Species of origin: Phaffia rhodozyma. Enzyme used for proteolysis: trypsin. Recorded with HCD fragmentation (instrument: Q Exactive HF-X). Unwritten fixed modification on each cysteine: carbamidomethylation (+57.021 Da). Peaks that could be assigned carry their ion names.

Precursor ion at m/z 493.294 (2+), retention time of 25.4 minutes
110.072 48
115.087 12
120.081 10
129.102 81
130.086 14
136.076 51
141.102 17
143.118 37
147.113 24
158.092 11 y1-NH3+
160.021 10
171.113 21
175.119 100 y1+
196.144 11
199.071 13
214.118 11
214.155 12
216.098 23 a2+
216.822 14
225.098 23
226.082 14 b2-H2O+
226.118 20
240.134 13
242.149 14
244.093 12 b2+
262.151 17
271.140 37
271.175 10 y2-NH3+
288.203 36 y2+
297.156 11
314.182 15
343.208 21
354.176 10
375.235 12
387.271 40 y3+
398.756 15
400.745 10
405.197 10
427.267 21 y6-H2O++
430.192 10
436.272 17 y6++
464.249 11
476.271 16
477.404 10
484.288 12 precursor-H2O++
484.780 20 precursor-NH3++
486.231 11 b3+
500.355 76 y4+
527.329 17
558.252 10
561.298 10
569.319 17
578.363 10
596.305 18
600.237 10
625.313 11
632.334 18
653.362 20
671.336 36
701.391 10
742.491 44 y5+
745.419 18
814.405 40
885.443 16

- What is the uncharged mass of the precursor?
  Multiplying (m/z − 1.00728) by 2 gives a neutral mass of 984.573 Da.

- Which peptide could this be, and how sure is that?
  NEK(+114.04)LVLR [99%]